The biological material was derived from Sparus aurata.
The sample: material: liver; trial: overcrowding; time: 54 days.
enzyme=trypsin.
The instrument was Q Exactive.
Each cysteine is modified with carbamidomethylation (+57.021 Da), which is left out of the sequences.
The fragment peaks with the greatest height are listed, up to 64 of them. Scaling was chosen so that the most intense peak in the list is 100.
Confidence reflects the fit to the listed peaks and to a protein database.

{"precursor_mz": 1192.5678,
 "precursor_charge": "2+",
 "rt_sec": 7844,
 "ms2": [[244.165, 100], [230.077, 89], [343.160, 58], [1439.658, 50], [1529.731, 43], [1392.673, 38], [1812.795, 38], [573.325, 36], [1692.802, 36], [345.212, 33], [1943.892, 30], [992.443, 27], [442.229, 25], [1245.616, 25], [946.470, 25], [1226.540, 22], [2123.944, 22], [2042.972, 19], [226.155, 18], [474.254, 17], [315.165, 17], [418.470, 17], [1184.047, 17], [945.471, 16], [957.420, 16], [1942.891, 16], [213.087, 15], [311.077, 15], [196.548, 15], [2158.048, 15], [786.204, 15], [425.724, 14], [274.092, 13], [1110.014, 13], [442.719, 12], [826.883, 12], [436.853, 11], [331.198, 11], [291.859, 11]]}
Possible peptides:
1) DNIVSYYHFSNVWADVETPK, 99%
Chemical formula: C110H154N26O34 | Monoisotopic mass: 2383.1121 Da | Matched intensity: 72% | Bonds covered: 13 of 19
Annotation: 226.155 (y2-18), 230.077 (b2), 244.165 (y2), 315.165 (a3), 343.160 (b3), 345.212 (y3), 442.229 (b4), 474.254 (y4), 573.325 (y5), 945.471 (y8), 992.443 (b8), 1184.047 (prec-17^2+), 1226.540 (b10), 1245.616 (y11), 1392.673 (y12), 1439.658 (b12), 1529.731 (y13), 1692.802 (y14), 1942.891 (y16), 1943.892 (y16 M+1), 2123.944 (b18-17)